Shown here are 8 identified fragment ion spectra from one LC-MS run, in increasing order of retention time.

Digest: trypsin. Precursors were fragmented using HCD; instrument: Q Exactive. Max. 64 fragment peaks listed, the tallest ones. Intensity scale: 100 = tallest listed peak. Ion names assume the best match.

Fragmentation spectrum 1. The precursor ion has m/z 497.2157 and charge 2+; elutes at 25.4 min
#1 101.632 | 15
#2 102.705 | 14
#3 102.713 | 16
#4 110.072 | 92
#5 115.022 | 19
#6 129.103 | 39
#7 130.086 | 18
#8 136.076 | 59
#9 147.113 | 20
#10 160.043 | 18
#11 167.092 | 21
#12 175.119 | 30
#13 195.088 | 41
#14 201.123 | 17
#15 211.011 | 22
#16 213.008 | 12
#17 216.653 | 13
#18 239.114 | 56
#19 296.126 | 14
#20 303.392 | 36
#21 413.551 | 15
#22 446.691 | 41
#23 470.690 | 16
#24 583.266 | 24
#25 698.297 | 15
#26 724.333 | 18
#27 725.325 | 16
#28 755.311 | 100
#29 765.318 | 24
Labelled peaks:
  175.119 y1
  583.266 y4
  698.297 y5
  755.311 y6
  446.691 y7²⁺
  239.114 b2
  167.092 int HG-CO
  195.088 int HG
  110.072 imm. H
Match: THGDC(cam)TFR (confidence 0.99)
Modifications: carbamidomethylation on C5 | Monoisotopic mass: 992.4134 Da | Share of listed intensity explained: 50% | Bond coverage: 5 of 7 | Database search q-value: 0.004 | Stretches of unproven order: C5-F7

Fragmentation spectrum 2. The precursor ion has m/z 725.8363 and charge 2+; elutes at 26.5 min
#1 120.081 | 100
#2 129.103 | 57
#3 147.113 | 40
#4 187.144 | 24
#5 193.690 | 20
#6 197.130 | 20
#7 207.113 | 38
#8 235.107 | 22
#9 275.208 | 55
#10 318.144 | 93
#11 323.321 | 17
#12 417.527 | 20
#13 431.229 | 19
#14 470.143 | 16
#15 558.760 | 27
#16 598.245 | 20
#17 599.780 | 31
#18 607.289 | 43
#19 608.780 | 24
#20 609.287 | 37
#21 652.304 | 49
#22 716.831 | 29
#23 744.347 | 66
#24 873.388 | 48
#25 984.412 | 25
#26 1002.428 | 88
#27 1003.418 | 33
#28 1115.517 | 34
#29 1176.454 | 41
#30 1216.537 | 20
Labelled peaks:
  147.113 y1
  275.208 y2
  607.289 y5
  744.347 y6
  873.388 y7
  1002.428 y8
  1115.517 y9
  608.780 y10²⁺
  652.304 y11²⁺
  235.107 b2
  1176.454 b10
  129.103 y1-H2O
  984.412 y8-H2O
  599.780 y10-H2O²⁺
  318.144 b3-H2O
  431.229 b4-H2O
  207.113 a2
  716.831 precursor-H2O²⁺
  470.143 int HGC(cam)D
  120.081 imm. F
Match: FSTIEEHGC(cam)DKK (confidence 0.99)
Modifications: carbamidomethylation on C9 | Monoisotopic mass: 1449.6558 Da | Share of listed intensity explained: 79% | Bond coverage: 9 of 11 | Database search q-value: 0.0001 | Stretches of unproven order: G8-D10

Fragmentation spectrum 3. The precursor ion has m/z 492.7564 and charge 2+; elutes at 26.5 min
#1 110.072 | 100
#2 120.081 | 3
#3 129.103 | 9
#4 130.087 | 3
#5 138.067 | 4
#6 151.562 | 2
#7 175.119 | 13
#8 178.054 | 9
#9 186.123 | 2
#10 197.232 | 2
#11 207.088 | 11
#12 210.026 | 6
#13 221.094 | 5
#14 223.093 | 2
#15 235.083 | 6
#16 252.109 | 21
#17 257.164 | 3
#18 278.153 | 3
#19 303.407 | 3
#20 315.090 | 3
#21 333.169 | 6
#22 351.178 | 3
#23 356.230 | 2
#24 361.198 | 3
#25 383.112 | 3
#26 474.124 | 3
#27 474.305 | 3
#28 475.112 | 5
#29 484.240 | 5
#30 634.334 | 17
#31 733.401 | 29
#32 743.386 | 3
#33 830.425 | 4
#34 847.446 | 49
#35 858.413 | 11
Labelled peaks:
  175.119 y1
  474.305 y4
  634.334 y5
  733.401 y6
  847.446 y7
  252.109 b2
  351.178 b3
  257.164 y2-NH3
  356.230 y3-NH3
  830.425 y7-NH3
  235.083 b2-NH3
  333.169 b3-H2O
  484.240 precursor-NH3²⁺
  110.072 imm. H
Match: HNVC(cam)TVVR (confidence 0.99)
Modifications: carbamidomethylation on C4 | Monoisotopic mass: 983.4971 Da | Share of listed intensity explained: 74% | Bond coverage: 5 of 7 | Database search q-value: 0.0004 | Stretches of unproven order: T5-V7

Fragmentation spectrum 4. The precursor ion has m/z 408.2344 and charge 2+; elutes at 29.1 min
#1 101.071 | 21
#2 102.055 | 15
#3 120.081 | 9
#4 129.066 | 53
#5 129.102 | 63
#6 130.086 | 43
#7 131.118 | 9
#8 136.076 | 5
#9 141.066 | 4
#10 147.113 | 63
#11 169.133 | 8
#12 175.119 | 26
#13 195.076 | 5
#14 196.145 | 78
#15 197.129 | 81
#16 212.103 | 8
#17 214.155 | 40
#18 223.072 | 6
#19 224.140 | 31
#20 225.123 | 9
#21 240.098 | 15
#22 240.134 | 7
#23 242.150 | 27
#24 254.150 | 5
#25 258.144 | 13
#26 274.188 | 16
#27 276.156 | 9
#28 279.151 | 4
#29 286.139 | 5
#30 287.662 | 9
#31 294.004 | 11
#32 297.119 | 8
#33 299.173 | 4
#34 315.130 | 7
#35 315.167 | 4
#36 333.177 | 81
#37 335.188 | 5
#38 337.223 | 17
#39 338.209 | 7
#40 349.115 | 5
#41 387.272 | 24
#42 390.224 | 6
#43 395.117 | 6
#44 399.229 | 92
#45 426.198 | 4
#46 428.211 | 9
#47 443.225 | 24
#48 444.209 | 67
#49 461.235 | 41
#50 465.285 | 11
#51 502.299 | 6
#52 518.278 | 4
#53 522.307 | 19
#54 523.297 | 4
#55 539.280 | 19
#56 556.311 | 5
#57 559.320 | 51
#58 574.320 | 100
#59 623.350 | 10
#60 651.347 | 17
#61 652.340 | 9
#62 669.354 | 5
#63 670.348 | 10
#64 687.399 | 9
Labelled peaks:
  147.113 y1
  276.156 y2
  333.177 y3
  461.235 y4
  574.320 y5
  287.662 y5²⁺
  687.399 y6
  242.150 b2
  669.354 b6
  129.102 y1-H2O
  130.086 y1-NH3
  258.144 y2-H2O
  315.167 y3-H2O
  443.225 y4-H2O
  444.209 y4-NH3
  556.311 y5-H2O
  279.151 y5-NH3²⁺
  224.140 b2-H2O
  225.123 b2-NH3
  337.223 b3-H2O
  338.209 b3-NH3
  465.285 b4-H2O
  522.307 b5-H2O
  651.347 b6-H2O
  101.071 a1
  214.155 a2
  399.229 precursor-H2O²⁺
  297.119 int QGE-H2O
  299.173 int LQG
  315.130 int QGE
  428.211 int LQGE
  102.055 imm. E
Match: QILQGEK (confidence 0.99)
Modifications: none | Monoisotopic mass: 814.4549 Da | Share of listed intensity explained: 63% | Bond coverage: 6 of 6 | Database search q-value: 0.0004 | From protein: Signal transducer and activator of transcription 6 (STAT6, P42226) | Location: 101-107 | Organism: Homo sapiens | Stretches of unproven order: none

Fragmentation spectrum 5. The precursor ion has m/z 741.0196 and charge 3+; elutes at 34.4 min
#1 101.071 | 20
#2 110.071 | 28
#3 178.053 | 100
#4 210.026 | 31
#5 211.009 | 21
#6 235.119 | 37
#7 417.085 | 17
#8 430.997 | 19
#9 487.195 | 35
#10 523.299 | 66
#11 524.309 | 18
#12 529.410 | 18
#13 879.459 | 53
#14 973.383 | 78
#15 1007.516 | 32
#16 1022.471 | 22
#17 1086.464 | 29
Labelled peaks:
  523.299 y5
  879.459 y8
  1007.516 y9
  235.119 b4²⁺
  973.383 b8
  487.195 b8²⁺
  1086.464 b9
  1022.471 b9-CH4SO
  101.071 imm. Q
  110.071 imm. H
Match: AM(ox)LHQC(cam)TDIQQDLQPHAAK (confidence 0.90)
Modifications: oxidation on M2 and carbamidomethylation on C6 | Monoisotopic mass: 2220.0416 Da | Share of listed intensity explained: 64% | Bond coverage: 6 of 18 | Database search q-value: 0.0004 | Stretches of unproven order: A1-H4, Q5-D8, D12-Q14, P15-K19

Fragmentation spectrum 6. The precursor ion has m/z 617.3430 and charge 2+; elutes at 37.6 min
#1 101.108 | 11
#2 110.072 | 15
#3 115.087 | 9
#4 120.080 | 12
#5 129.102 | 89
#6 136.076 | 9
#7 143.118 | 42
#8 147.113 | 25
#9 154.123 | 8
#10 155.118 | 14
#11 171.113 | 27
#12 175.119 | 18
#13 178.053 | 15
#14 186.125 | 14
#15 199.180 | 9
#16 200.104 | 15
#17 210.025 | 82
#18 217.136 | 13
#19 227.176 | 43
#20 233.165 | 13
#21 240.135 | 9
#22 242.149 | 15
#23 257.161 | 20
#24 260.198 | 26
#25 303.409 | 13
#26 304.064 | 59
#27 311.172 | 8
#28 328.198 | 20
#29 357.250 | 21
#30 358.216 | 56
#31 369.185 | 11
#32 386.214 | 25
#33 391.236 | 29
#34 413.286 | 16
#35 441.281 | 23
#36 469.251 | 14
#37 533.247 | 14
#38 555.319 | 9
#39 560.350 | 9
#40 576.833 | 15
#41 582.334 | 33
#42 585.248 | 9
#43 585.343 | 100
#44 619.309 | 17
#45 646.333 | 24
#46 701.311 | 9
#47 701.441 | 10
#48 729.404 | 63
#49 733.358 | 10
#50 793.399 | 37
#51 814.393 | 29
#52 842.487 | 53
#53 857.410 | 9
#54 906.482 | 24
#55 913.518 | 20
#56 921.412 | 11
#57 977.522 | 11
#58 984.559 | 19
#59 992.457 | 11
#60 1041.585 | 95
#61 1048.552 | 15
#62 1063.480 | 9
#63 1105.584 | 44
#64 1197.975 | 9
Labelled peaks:
  175.119 y1
  386.214 y3
  533.247 y4
  646.333 y5
  793.399 y6
  906.482 y7
  977.522 y8
  1048.552 y9
  1105.584 y10
  186.125 b2
  257.161 b3
  328.198 b4
  441.281 b5
  701.441 b7
  369.185 y3-NH3
  469.251 y4-CH4SO
  582.334 y5-CH4SO
  729.404 y6-CH4SO
  842.487 y7-CH4SO
  913.518 y8-CH4SO
  984.559 y9-CH4SO
  1041.585 y10-CH4SO
  240.135 b3-NH3
  311.172 b4-NH3
  101.108 a1
  413.286 a5
  585.343 precursor-CH4SO²⁺
  200.104 int GAA
  120.080 imm. F
Match: KGAALFLM(ox)PNR (confidence 0.99)
Modifications: oxidation on M8 | Monoisotopic mass: 1232.6700 Da | Share of listed intensity explained: 50% | Bond coverage: 9 of 10 | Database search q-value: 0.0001 | Stretches of unproven order: P9-N10

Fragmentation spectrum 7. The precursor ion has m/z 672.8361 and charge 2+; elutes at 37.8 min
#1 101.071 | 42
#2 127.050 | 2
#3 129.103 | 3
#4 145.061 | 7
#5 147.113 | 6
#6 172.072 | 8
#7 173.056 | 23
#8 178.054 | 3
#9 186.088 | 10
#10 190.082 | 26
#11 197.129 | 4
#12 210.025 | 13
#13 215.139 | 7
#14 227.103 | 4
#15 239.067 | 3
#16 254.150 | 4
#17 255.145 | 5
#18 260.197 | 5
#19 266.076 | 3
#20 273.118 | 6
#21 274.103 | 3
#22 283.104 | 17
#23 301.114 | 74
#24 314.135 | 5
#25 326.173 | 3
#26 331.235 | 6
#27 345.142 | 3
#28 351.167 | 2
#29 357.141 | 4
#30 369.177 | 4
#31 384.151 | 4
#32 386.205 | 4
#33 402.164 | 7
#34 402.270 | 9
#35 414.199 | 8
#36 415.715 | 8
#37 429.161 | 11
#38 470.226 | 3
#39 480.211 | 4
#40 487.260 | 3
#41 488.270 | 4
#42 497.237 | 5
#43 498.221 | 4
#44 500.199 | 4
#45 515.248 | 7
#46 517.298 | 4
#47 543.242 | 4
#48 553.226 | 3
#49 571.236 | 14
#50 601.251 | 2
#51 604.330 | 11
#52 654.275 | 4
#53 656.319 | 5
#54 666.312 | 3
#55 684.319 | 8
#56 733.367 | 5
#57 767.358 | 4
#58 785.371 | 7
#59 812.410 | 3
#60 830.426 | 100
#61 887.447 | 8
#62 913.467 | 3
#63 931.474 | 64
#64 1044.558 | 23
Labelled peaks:
  147.113 y1
  260.197 y2
  331.235 y3
  402.270 y4
  517.298 y5
  604.330 y6
  733.367 y7
  830.426 y8
  415.715 y8²⁺
  931.474 y9
  1044.558 y10
  173.056 b2
  301.114 b3
  414.199 b4
  515.248 b5
  129.103 y1-H2O
  812.410 y8-H2O
  913.467 y9-H2O
  283.104 b3-H2O
  497.237 b5-H2O
  498.221 b5-NH3
  145.061 a2
  273.118 a3
  386.205 a4
  186.088 int GQ
  197.129 int IT-H2O
  215.139 int IT
  227.103 int PE
  274.103 int SDA
  314.135 int PES
  345.142 int SDAA
  429.161 int PESD
  500.199 int PESDA
  571.236 int PESDAA
  101.071 imm. Q
Match: DGQITPESDAALK (confidence 0.99)
Modifications: none | Monoisotopic mass: 1343.6569 Da | Share of listed intensity explained: 77% | Bond coverage: 11 of 12 | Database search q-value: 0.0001 | Stretches of unproven order: D1-G2

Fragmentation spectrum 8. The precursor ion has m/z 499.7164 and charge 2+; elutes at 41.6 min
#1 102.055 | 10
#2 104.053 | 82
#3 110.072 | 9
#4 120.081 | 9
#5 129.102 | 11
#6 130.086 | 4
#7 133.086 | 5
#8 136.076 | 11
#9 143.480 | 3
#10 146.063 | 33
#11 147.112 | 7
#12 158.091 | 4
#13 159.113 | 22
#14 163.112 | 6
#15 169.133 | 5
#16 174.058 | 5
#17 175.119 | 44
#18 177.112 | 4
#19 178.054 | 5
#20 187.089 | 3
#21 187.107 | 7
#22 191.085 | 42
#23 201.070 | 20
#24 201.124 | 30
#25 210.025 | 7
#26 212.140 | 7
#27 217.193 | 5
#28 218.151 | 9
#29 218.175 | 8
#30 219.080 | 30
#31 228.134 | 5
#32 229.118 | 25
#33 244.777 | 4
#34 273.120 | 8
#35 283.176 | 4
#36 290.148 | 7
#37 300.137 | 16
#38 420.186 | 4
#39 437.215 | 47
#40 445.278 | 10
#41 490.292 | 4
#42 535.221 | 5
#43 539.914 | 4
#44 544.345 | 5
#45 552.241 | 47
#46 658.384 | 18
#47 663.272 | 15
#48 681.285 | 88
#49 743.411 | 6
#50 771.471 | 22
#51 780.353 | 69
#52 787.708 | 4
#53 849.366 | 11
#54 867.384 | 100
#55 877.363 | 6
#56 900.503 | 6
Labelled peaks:
  175.119 y1
  290.148 y2
  437.215 y3
  552.241 y4
  681.285 y5
  780.353 y6
  867.384 y7
  219.080 b2
  158.091 y1-NH3
  273.120 y2-NH3
  420.186 y3-NH3
  535.221 y4-NH3
  663.272 y5-H2O
  201.070 b2-H2O
  300.137 b3-H2O
  191.085 a2
  159.113 int SV-CO
  187.107 int SV
  201.124 int VE-CO
  229.118 int VE
  102.055 imm. E
  104.053 imm. M
  120.081 imm. F
Match: MSVEDFDR (confidence 0.99)
Modifications: none | Monoisotopic mass: 997.4175 Da | Share of listed intensity explained: 74% | Bond coverage: 7 of 7 | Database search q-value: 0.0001 | Stretches of unproven order: none